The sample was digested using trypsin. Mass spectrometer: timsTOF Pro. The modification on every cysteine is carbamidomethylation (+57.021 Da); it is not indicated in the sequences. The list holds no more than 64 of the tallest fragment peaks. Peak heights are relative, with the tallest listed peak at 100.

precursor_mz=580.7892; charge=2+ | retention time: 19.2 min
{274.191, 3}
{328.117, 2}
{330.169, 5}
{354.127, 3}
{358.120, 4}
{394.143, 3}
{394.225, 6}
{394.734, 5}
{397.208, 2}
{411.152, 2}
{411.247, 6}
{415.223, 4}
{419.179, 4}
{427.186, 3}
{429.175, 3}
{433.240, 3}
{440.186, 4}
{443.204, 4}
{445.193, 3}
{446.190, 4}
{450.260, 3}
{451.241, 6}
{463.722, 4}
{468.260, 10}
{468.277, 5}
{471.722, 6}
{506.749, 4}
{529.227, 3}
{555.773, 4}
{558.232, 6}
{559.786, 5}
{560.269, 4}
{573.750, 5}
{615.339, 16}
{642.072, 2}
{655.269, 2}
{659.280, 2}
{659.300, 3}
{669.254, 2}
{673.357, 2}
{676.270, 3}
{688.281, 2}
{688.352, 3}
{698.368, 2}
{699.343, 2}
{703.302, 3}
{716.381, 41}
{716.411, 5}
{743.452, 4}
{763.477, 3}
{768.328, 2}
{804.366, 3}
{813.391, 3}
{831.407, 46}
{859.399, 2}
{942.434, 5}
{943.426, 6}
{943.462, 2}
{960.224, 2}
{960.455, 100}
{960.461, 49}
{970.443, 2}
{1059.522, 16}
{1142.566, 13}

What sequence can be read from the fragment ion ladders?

The precursor's neutral mass is 1159.564 Da, given m/z 580.7892 and charge 2+.

y series, C-terminal end first, starting from the mass of water plus a proton (19.018):
y2 274.191: +255.173 = a gap that fits R + V (order open)
y3 411.247: +137.056 = H
y4 468.260: +57.013 = G
y5 615.339: +147.079 = F
y6 716.381: +101.042 = T
y7 831.407: +115.026 = D
y8 960.455: +129.048 = E
y9 1059.522: +99.067 = V
The whole peptide (MH+) lies 101.05 above the last y ion, matching T

Beginning at a proton (1.007), read the b ions from the N-terminus:
b? 330.169: +329.162 = a gap (residues unknown)
b? 445.193: +115.024 = D

Combined: TVEDTFGH[255.173]. These steps give only the mass of each gap.

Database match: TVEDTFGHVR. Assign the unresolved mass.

- VR: calculated 255.170, observed 255.173
The whole peptide comes to 1159.562 Da, against 1159.564 measured.

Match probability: 99%
Peak annotations: 960.455: y8+ | 831.407: y7+ | 716.381: y6+ | 1059.522: y9+ | 615.339: y5+ | 468.260: y4+ | 394.225: y3-NH3+ | 451.241: y4-NH3+ | 411.247: y3+ | 471.722: y8-H2O++ | 943.426: y8-NH3+ | 330.169: b3+ | 942.434: y8-H2O+ | 443.204: internal-TFGH | 427.186: b4-H2O+ | 445.193: b4+ | 274.191: y2+ | 450.260: y4-H2O+ | 813.391: y7-H2O+ | 698.368: y6-H2O+